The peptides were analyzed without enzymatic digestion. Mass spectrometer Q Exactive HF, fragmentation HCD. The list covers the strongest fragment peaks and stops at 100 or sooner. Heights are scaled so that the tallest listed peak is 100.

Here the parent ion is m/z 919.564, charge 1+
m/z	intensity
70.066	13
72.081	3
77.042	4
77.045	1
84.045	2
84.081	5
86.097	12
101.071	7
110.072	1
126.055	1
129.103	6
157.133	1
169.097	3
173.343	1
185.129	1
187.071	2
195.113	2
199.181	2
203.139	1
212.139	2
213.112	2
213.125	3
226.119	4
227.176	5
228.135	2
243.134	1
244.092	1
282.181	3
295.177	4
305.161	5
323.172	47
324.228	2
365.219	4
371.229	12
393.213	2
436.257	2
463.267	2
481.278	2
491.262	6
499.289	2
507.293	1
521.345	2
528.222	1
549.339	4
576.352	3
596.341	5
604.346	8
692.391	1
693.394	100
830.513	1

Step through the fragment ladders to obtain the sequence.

The 1+ precursor at m/z 919.564 corresponds to a neutral mass of 918.557 Da.

y ions: C-terminus first, starting mass water plus a proton (19.018):
y2 203.139: +184.121 = a gap that could be A + L/I
y4 371.229: +168.090 = a gap that could be A + P
y5 499.289: +128.060 = Q
y6 596.341: +97.052 = P
y7 693.394: +97.053 = P
Delta mass, final y ion to intact peptide (MH+): 226.17 = perhaps L/I + L/I

b series read N-terminus first; origin at a proton (1.007):
b2 227.176: +226.169 = perhaps L/I + L/I
b3 324.228: +97.052 = P
b5 549.339: +225.111 = a gap that could be P + Q
b? 830.513: +281.174 = an unread stretch
Delta (MH+ - H2O - last b): 71.04 = A

Given the precursor mass, the b ion at 830.513 and the y ion at 203.139 break bonds that are 113.08 apart: L/I

These singly charged ions give only part of the sequence: [226.169 Da]PPQ[168.090 Da]LA. I and L are not distinguished.

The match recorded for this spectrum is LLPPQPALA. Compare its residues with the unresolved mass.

LL weighs 226.168, for the gap of 226.169.
PA weighs 168.090, for the gap of 168.090.
Calculated mass 918.554 Da; observed 918.557 Da.

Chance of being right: 0.99
Peaks accounted for:
ion	m/z
immonium P	70.066
immonium Q-NH3	84.045
immonium L/I	86.097
immonium Q	101.071
internal PA	169.097
y2-H2O	185.129
internal PP	195.113
a2	199.181
y2	203.139
internal PQ	226.119
b2	227.176
internal PAL	282.181
internal PPQ	323.172
b3	324.228
y4	371.229
internal LPPQ	436.257
internal PPQPA	491.262
y5	499.289
internal PQPAL	507.293
a5	521.345
b5	549.339
y6	596.341
internal PPQPAL	604.346
y7	693.394
b8	830.513